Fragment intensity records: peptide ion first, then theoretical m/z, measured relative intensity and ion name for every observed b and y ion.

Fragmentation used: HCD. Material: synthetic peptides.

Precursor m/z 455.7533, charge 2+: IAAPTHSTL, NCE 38
<peaks>
132.1019  60 [y1]
185.1284  999 [b2]
233.1496  40 [y2]
256.1656  50 [b3]
320.1816  20 [y3]
328.1741  90 [y6²⁺]
457.2405  350 [y4]
558.2882  90 [y5]
655.3409  260 [y6]
726.3781  110 [y7]
779.4046  30 [b8]
797.4152  50 [y8]
</peaks>

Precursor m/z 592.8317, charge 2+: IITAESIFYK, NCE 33
<peaks>
147.1128  80 [y1]
227.1754  270 [b2]
310.1761  140 [y2]
328.2231  60 [b3]
457.2445  310 [y3]
570.3286  60 [y4]
657.3607  140 [y5]
786.4033  180 [y6]
857.4404  210 [y7]
958.4880  999 [y8]
1071.5721  100 [y9]
</peaks>

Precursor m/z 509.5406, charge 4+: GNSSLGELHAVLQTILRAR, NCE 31
<peaks>
172.0717  230 [b2]
175.1190  60 [y1]
259.1037  50 [b3]
426.5982  340 [y11³⁺]
429.2694  20 [y7²⁺]
464.2929  170 [y12³⁺]
485.8115  90 [y8²⁺]
507.3071  60 [y13³⁺]
526.3143  999 [y14³⁺]
535.3456  260 [y9²⁺]
564.0089  559 [y15³⁺]
570.8642  639 [y10²⁺]
593.0196  230 [y16³⁺]
622.0303  200 [y17³⁺]
639.3937  579 [y11²⁺]
695.9357  260 [y12²⁺]
760.4570  90 [y13²⁺]
788.9677  569 [y14²⁺]
845.5098  90 [y15²⁺]
</peaks>

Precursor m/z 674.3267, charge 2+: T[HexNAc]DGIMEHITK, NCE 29
<peaks>
147.1128  140 [y1]
248.1605  160 [y2]
464.7497  480 [y8²⁺]
498.3035  470 [y4]
522.2631  210 [y9²⁺]
627.3461  360 [y5]
758.3865  889 [y6]
871.4706  120 [y7]
928.4921  999 [y8]
1043.5190  70 [y9]
</peaks>

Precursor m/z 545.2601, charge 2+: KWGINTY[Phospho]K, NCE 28
<peaks>
147.1128  120 [y1]
315.1815  110 [b2]
372.2030  10 [b3]
390.1425  210 [y2]
481.2126  50 [y7²⁺]
485.2871  40 [b4]
491.1902  150 [y3]
599.3300  20 [b5]
605.2331  260 [y4]
700.3777  50 [b6]
718.3171  90 [y5]
775.3386  999 [y6]
943.4073  110 [b7]
961.4179  999 [y7]
</peaks>

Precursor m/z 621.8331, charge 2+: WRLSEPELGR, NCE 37
<peaks>
175.1190  484 [y1]
232.1404  91 [y2]
343.1877  272 [b2]
345.2245  575 [y3]
385.2032  91 [b6²⁺]
456.2718  30 [b3]
506.2665  30 [b8²⁺]
528.7935  151 [y9²⁺]
543.3038  91 [b4]
571.3198  999 [y5]
672.3464  605 [b5]
700.3624  121 [y6]
769.3992  61 [b6]
787.3945  424 [y7]
898.4418  696 [b7]
900.4785  787 [y8]
1011.5258  91 [b8]
1068.5472  121 [b9]
</peaks>

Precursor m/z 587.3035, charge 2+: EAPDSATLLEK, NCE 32
<peaks>
147.1128  90 [y1]
201.0870  60 [b2]
276.1554  80 [y2]
389.2395  90 [y3]
487.2637  999 [y9²⁺]
502.3235  60 [y4]
522.7822  20 [y10²⁺]
603.3712  110 [y5]
674.4083  90 [y6]
761.4404  280 [y7]
876.4673  300 [y8]
973.5201  160 [y9]
</peaks>

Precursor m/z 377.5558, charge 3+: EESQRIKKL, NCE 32
<peaks>
132.1019  360 [y1]
259.0925  40 [b2]
260.1969  779 [y2]
329.2421  240 [y5²⁺]
388.2918  210 [y3]
393.2714  200 [y6²⁺]
436.7874  999 [y7²⁺]
500.2827  539 [b8²⁺]
501.3087  130 [y8²⁺]
657.4770  110 [y5]
871.4632  120 [b7]
</peaks>

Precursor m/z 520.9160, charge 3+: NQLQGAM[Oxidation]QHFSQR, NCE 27
<peaks>
175.1190  40 [y1]
243.1088  519 [b2]
303.1775  10 [y2]
337.6721  20 [y5²⁺]
356.1928  160 [b3]
390.2096  90 [y3]
475.2191  80 [y7²⁺]
510.7376  80 [y8²⁺]
537.2780  110 [y4]
539.2484  729 [y9²⁺]
541.2729  40 [b5]
603.2776  400 [y10²⁺]
659.8197  999 [y11²⁺]
674.3369  70 [y5]
723.8489  10 [y12²⁺]
802.3954  40 [y6]
949.4308  20 [y7]
1077.4894  70 [y9]
</peaks>

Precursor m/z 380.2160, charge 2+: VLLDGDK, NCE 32
<peaks>
147.1128  509 [y1]
213.1598  230 [b2]
262.1397  190 [y2]
319.1612  999 [y3]
434.1881  789 [y4]
547.2722  929 [y5]
660.3563  519 [y6]
</peaks>

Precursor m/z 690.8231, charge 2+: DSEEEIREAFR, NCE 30
<peaks>
175.1190  200 [y1]
203.0663  30 [b2]
322.1874  30 [y2]
332.1089  20 [b3]
393.2245  100 [y3]
396.2298  180 [y6²⁺]
460.7511  100 [y7²⁺]
461.1514  20 [b4]
522.2671  70 [y4]
525.2723  170 [y8²⁺]
589.7936  20 [y9²⁺]
590.1940  30 [b5]
633.3097  999 [y10²⁺]
859.3792  20 [b7]
988.4218  40 [b8]
1059.4589  40 [b9]
1206.5273  70 [b10]
</peaks>

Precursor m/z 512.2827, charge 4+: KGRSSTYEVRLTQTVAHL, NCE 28
<peaks>
132.1019  240 [y1]
258.6481  30 [b5²⁺]
269.1608  330 [y2]
309.1719  100 [b6²⁺]
340.1979  150 [y3]
390.7036  180 [b7²⁺]
439.2664  100 [y4]
455.2249  180 [b8²⁺]
460.2528  50 [b12³⁺]
477.2648  60 [y12³⁺]
502.9390  130 [b13³⁺]
516.2889  30 [b5]
519.8063  40 [y9²⁺]
536.6215  320 [b14³⁺]
540.3140  200 [y5]
569.3406  470 [y10²⁺]
569.6443  90 [b15³⁺]
593.3234  130 [b16³⁺]
633.8619  539 [y11²⁺]
639.0096  180 [b17³⁺]
639.3517  190 [b11²⁺]
640.0095  999 [y17³⁺]
668.3726  50 [y6]
689.8755  60 [b12²⁺]
715.3936  270 [y12²⁺]
753.9048  100 [b13²⁺]
765.9174  40 [y13²⁺]
804.4286  220 [b14²⁺]
853.9628  130 [b15²⁺]
889.4814  150 [b16²⁺]
</peaks>

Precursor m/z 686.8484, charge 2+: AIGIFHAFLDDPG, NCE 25
<peaks>
173.0921  999 [y2]
185.1284  100 [b2]
242.1499  40 [b3]
288.1190  170 [y3]
516.2300  30 [y5]
600.8060  40 [b11²⁺]
649.3324  20 [b12²⁺]
710.3984  50 [b7]
857.4669  70 [b8]
970.5509  100 [b9]
1018.4629  30 [y9]
1085.5779  110 [b10]
1188.5684  70 [y11]
1200.6047  539 [b11]
</peaks>